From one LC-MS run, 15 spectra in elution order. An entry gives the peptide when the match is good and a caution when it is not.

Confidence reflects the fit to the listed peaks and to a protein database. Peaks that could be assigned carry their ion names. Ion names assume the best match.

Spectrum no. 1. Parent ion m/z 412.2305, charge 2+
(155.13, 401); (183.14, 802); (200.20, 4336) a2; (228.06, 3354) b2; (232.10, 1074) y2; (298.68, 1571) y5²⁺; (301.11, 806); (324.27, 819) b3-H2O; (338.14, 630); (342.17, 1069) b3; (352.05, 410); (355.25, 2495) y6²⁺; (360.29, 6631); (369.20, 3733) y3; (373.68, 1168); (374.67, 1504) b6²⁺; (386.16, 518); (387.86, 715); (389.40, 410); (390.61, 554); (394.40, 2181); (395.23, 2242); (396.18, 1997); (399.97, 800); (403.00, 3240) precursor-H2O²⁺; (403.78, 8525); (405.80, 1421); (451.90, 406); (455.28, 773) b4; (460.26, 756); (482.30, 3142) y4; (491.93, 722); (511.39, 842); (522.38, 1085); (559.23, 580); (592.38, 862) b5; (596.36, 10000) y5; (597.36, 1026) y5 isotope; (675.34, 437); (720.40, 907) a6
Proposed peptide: NLNIHRG [very high]
Intensity explained: 53%; Measured neutral mass: 822.446 Da; Residues the ladder does not order: none

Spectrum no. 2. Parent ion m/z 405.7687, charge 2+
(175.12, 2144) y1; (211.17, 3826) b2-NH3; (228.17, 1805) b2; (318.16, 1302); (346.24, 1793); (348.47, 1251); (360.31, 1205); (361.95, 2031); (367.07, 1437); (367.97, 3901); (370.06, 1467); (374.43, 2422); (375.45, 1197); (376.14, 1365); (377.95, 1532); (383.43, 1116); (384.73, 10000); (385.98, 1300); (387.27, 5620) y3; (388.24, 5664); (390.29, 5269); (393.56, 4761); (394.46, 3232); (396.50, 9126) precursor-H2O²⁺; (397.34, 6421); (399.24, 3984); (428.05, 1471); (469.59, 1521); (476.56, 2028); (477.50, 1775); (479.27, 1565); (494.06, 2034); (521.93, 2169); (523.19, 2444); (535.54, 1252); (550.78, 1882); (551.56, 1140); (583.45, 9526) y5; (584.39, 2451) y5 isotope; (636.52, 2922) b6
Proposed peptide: ARPVVIR [high]
Intensity explained: 31%; Measured neutral mass: 809.523 Da; Residues the ladder does not order: A1-R2, P3-V4, V5-I6

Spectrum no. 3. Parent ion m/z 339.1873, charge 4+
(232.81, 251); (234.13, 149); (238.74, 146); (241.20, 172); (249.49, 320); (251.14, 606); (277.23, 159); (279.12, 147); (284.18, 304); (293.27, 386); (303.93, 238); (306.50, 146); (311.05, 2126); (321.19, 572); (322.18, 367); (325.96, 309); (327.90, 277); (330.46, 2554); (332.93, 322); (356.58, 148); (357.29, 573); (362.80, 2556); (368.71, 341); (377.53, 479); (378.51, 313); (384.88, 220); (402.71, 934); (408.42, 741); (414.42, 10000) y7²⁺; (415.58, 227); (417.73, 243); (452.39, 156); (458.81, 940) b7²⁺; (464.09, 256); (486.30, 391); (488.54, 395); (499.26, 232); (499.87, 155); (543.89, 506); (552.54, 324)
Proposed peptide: KERLNQFFGSK [high]
Intensity explained: 37%; Measured neutral mass: 1352.720 Da; Residues the ladder does not order: K1-L4, N5-F7, F8-K11

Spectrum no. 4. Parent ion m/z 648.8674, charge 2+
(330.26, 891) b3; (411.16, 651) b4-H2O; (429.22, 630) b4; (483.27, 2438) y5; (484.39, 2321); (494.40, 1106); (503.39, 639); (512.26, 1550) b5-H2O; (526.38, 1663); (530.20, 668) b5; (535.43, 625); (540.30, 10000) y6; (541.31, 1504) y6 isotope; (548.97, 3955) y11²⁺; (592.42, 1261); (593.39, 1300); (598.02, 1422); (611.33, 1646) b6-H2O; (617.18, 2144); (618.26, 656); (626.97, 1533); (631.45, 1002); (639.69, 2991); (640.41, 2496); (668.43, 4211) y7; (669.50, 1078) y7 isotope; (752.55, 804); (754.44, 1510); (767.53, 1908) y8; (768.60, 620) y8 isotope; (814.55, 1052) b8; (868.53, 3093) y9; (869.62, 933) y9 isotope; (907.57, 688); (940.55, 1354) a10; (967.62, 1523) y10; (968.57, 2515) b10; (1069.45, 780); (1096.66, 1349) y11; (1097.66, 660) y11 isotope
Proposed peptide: TVEVTVKGPGPGR [very high]
Intensity explained: 64%; Measured neutral mass: 1295.720 Da; Residues the ladder does not order: T1-V2, P9-G10, P11-R13

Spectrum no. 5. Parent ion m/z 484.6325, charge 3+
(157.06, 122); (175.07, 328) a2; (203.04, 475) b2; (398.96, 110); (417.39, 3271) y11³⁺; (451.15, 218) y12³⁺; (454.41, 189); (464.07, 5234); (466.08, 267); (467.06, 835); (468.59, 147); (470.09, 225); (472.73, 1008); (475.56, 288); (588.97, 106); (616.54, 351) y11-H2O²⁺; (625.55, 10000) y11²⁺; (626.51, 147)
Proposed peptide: TTPEKSLLKPLPK [low]
Measured neutral mass: 1450.876 Da

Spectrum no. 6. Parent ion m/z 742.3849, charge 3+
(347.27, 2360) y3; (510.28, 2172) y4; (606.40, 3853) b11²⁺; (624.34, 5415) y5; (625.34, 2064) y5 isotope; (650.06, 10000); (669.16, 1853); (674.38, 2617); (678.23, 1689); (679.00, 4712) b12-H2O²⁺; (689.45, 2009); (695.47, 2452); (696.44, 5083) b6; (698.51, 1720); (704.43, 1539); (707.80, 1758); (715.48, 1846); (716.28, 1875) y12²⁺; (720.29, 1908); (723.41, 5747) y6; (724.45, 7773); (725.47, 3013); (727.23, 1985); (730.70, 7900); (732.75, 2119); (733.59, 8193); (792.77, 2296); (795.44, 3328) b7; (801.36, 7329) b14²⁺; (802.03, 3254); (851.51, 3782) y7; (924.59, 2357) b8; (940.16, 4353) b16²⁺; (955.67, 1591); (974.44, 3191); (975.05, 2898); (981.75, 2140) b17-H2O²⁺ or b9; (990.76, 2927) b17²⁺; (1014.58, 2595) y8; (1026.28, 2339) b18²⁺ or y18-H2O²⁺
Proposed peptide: RVQQAIVEGETYQVNYTAR [very high]
Intensity explained: 47%; Measured neutral mass: 2224.133 Da; Residues the ladder does not order: R1-I6, G9-T11, A18-R19

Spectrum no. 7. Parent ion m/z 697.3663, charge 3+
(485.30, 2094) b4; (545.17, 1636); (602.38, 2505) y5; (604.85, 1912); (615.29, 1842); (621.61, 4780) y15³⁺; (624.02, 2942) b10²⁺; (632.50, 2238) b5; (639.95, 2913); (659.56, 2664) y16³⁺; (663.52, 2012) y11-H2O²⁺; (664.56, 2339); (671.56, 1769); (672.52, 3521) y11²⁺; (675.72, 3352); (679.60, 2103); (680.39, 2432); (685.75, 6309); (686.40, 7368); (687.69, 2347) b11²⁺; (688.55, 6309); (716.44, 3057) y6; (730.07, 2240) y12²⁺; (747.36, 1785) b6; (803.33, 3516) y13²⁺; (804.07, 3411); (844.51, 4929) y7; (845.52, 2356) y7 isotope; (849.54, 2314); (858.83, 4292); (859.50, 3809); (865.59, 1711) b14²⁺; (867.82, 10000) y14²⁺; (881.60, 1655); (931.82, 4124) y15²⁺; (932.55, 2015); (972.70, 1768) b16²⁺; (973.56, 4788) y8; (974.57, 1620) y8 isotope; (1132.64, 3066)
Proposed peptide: NNKQFDKEIEQNIQTLK [very high]
Intensity explained: 52%; Measured neutral mass: 2089.077 Da; Residues the ladder does not order: K7-I9, I13-Q14, T15-L16

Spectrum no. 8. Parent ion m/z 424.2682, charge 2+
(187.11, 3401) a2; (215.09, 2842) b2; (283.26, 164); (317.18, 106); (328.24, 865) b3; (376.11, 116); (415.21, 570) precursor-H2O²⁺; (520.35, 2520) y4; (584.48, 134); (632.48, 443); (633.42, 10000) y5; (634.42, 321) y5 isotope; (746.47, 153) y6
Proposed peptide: TLLPLYK [very high]
Intensity explained: 96%; Measured neutral mass: 846.522 Da; Residues the ladder does not order: P4-K7

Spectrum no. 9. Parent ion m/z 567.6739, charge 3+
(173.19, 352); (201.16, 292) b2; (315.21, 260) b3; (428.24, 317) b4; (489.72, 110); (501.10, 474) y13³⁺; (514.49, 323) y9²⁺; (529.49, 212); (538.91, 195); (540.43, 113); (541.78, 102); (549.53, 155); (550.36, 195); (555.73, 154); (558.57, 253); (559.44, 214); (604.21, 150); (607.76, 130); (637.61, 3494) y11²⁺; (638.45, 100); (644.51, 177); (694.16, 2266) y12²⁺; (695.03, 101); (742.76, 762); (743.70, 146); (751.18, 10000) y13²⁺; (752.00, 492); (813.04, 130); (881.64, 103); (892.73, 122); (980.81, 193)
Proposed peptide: SLNLFVNIRPTTVVK [high]
Intensity explained: 79%; Measured neutral mass: 1700.000 Da; Residues the ladder does not order: S1-L2, F5-V6, N7-K15

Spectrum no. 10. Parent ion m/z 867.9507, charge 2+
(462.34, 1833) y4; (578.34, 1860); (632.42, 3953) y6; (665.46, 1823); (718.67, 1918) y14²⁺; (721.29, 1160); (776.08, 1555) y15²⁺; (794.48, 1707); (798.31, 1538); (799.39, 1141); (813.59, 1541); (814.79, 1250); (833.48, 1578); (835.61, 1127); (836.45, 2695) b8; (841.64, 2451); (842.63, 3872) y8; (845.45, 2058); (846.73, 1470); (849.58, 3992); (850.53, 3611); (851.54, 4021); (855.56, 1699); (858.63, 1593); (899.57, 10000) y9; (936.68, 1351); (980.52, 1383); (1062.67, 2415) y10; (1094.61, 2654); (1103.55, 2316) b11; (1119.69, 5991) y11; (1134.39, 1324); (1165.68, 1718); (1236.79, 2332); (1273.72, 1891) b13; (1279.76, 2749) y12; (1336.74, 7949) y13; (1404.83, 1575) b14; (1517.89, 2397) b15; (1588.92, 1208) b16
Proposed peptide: IADVGC[+57.0215]GYGPIGLMIAK [very high]
Intensity explained: 54%; Measured neutral mass: 1733.887 Da; Residues the ladder does not order: I1-A2, P10-I11, G12-L13

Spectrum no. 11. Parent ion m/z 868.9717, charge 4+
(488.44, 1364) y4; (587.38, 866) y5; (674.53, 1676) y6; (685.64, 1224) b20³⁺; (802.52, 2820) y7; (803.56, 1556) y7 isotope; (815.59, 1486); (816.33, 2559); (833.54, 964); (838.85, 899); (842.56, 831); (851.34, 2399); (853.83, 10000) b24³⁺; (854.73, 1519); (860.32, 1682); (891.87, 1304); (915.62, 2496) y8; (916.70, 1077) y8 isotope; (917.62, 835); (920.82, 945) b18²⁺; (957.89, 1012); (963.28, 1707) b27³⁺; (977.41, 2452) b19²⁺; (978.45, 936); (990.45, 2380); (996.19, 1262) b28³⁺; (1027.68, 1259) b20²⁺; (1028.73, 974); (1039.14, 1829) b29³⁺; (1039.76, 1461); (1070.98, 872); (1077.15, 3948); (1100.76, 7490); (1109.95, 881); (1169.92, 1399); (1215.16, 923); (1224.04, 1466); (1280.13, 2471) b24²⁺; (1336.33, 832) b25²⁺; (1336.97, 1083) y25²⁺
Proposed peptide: TSTERPEVLDKGTVIVGGITYNNLIQSVELAR [high]
Intensity explained: 49%; Measured neutral mass: 3471.858 Da; Residues the ladder does not order: T1-E7, V8-G18, Y21-L24, L30-R32

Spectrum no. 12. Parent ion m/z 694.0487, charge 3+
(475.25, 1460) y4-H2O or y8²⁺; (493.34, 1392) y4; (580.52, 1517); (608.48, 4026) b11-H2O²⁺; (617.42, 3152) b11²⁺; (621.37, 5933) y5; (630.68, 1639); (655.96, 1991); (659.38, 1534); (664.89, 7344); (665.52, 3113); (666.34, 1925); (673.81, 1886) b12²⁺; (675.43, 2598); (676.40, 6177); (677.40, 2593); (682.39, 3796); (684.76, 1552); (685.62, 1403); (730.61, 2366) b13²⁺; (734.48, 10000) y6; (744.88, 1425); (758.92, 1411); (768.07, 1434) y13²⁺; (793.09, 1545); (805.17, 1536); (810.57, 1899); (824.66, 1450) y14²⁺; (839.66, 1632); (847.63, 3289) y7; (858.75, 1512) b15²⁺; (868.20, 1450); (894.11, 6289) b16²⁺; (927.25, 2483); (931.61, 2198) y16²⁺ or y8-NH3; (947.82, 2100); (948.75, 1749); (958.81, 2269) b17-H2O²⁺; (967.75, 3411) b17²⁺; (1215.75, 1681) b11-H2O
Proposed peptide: AFDVLTKDELTILQQAFK [very high]
Intensity explained: 50%; Measured neutral mass: 2079.124 Da; Residues the ladder does not order: A1-V4, T6-T11

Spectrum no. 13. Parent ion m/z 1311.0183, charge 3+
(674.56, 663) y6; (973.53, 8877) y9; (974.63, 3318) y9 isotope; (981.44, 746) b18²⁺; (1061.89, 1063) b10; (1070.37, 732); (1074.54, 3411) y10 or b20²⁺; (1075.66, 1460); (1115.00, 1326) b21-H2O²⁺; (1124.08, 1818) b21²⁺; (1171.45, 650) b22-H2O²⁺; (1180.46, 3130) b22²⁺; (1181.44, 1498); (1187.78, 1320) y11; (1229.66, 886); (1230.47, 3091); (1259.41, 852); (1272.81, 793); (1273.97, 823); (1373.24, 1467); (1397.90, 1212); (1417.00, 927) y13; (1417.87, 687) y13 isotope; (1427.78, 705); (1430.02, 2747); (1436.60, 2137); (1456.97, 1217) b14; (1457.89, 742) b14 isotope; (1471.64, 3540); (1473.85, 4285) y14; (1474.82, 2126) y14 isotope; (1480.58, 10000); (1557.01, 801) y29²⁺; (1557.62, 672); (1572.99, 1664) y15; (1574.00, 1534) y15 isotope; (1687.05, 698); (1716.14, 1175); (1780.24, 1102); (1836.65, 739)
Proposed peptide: VLSHILGVELPNPSM[+15.9949]IDESVVIVGNDLTPSDTAQLNK [high]
Intensity explained: 53%; Measured neutral mass: 3930.033 Da; Residues the ladder does not order: V1-V8, E9-L10, P11-S14, M15-E18, S19-V21, N25-D26, L27-T28, P29-D31, T32-K37

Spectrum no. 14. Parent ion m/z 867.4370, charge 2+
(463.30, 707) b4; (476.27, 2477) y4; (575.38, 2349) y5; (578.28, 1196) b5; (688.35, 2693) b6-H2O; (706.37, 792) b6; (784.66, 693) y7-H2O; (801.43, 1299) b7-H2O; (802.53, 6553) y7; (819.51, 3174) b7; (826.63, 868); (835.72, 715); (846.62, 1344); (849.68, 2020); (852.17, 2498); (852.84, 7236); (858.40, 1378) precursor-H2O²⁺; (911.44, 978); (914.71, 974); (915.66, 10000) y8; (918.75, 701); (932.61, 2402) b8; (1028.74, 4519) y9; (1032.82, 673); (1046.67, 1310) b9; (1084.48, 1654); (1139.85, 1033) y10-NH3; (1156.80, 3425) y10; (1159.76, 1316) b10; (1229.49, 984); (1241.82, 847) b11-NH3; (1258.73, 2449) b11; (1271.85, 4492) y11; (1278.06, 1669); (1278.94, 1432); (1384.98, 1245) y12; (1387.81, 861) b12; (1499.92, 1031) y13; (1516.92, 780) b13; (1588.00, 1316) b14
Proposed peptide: M[+15.9949]SDLDQILNLVEEAK [very high]
Intensity explained: 72%; Measured neutral mass: 1732.859 Da; Residues the ladder does not order: M1-S2

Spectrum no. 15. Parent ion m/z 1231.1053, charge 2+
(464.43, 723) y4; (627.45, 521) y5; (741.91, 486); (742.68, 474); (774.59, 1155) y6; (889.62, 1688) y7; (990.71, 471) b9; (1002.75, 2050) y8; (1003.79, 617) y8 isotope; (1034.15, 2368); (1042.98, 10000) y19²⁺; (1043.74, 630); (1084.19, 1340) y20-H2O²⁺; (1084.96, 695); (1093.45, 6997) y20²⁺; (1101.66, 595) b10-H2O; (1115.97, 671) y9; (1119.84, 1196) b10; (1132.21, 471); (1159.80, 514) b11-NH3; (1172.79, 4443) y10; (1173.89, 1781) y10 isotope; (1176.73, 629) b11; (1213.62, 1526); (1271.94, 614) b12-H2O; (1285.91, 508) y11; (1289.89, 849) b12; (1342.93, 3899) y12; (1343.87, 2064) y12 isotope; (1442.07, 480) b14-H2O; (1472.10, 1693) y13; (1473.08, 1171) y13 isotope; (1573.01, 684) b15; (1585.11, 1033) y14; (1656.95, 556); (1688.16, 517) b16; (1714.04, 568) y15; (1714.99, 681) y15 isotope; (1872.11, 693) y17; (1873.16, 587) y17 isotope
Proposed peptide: YITPDGTELEGLGILDFYTESK [very high]
Intensity explained: 88%; Measured neutral mass: 2460.196 Da; Residues the ladder does not order: Y1-I2, P4-D5, G6-T7, T19-K22

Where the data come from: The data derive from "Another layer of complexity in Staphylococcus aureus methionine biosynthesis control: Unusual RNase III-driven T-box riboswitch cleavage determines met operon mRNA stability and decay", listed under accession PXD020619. Organism(s): Staphylococcus aureus subsp. aureus str. Newman. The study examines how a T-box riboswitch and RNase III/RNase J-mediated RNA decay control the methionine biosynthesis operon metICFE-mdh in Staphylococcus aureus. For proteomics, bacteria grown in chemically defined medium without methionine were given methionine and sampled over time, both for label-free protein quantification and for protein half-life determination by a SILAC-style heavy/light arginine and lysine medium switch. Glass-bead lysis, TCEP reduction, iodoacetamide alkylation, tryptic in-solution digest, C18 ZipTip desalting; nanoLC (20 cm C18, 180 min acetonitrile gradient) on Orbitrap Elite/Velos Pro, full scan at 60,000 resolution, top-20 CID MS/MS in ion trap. Conditions of this sample: strain: Newman; material: cells; medium: chemically defined medium without methionine; treatment: methionine addition after methionine deprivation; dose: 10 mM methionine; time: 60 min after methionine addition; method: Orbitrap Elite, label-free. The sample was digested using trypsin. Fragmentation | CID. The fragment scans are low resolution (about ±0.5 m/z).